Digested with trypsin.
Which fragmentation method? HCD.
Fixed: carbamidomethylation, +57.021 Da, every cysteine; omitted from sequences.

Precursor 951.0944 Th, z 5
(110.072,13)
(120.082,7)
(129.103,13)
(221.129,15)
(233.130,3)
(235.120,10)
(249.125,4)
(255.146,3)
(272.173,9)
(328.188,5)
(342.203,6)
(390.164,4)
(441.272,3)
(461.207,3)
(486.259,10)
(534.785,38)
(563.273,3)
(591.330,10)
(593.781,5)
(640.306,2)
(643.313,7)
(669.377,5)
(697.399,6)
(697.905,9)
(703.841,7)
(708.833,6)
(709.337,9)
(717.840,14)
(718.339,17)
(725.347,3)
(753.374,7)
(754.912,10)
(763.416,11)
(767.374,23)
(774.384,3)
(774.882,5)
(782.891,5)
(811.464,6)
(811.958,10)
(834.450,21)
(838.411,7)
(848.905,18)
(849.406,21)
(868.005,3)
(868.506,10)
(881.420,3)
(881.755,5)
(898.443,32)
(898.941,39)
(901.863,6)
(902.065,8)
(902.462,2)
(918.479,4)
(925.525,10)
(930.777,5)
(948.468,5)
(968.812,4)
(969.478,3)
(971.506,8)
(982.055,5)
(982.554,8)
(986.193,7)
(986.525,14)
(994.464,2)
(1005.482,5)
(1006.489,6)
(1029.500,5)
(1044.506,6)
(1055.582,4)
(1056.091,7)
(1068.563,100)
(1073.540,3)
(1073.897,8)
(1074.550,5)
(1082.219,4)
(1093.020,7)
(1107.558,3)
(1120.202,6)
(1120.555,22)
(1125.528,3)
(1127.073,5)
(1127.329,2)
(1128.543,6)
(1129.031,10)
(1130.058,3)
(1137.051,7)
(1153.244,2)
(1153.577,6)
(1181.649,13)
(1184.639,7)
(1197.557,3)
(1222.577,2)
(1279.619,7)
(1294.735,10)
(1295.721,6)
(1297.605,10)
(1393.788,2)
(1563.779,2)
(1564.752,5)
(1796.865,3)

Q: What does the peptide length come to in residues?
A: Its length is 40 residues.

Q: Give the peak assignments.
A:
y2: 272.173
y6: 763.416
y7: 834.450
y8: 971.506
y8^2: 486.259
y9: 1068.563
y9^2: 534.785
y10: 1181.649
y10^2: 591.330
y11: 1294.735
y12: 1393.788
y12^2: 697.399
y13^2: 754.912
y14^2: 811.464
y15^2: 868.005
y16^2: 925.525
y17^2: 982.055
y18^2: 1055.582
y20^2: 1184.639
y25^3: 986.193
b2: 249.125
b9: 1125.528
b9^2: 563.273
b11: 1297.605
b12^2: 717.840
b13^2: 767.374
b14^2: 848.905
b15^2: 898.443
b18^2: 1093.020
b19^2: 1128.543
b21^3: 838.411
b22^3: 881.420
b25^3: 1006.489
b28^3: 1120.202
b29^3: 1153.244
y2-NH3: 255.146
b11-H2O: 1279.619
b11-H2O^2: 640.306
b12-H2O^2: 708.833
b12-NH3^2: 709.337
a2: 221.129
internal-PH: 235.120
internal-LDV: 328.188
internal-LDL: 342.203
internal-LLDV: 441.272
internal-PYEA: 461.207
internal-PYEAKE: 718.339
Imm-H: 110.072
Imm-F: 120.082
y12^2 13C: 697.905
b14^2 13C: 849.406
b22^3 13C: 881.755
b15^2 13C: 898.941
y17^2 13C: 982.554
y25^3 13C: 986.525
y18^2 13C: 1056.091
b29^3 13C: 1153.577

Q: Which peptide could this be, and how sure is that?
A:
1) TFPHERGNWATHVYVPYEAKEEFLDLLDVLLPHAQTYVPR [99%]

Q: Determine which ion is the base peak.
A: The peak at m/z 1068.563 is the ion y9, which here means the last 9 residues (PHAQTYVPR), charge 1+.

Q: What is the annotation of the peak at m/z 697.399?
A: m/z 697.399 is labelled y12^2, which refers to the last 12 residues (VLLPHAQTYVPR), charge 2+.

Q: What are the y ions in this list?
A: y2, y6, y7, y8, y9, y10, y11, y12, y13, y14, y15, y16, y17, y18, y20 and y25.

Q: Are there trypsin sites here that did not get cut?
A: Yes; the enzyme missed 2, after R6 and K20.